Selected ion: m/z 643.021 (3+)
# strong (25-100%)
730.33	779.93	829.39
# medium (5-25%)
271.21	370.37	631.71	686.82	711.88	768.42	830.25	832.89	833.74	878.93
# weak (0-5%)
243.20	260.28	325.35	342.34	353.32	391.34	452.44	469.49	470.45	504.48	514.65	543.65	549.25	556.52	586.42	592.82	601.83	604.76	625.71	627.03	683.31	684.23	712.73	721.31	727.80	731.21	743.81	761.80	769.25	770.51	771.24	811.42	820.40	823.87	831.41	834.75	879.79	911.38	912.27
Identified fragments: y13^2 (686.82), y14^2 (730.33), y16^2 (829.39), y17^2 (878.93), y17^3 (586.42), b3 (271.21), b4 (370.37), b5 (469.49), y15-H2O^2 (770.51), b5 isotope (470.45)
Peptide call: GNVVVSTSSSLLHTAVDLK 99%
Modifications: none; Molecular formula: C83H143N23O29; Theoretical neutral mass: 1926.0422 Da; Observed mass: 1926.041 Da

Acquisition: organism=Selaginella moellendorffii. Sample details: run type: fraction series; material: green tissue; extract: native protein extract, size exclusion chromatography; fraction: SEC fraction 26. Digest: trypsin. MS used: Orbitrap Fusion Lumos. Fragment masses are of low resolution, good to about 0.5 m/z.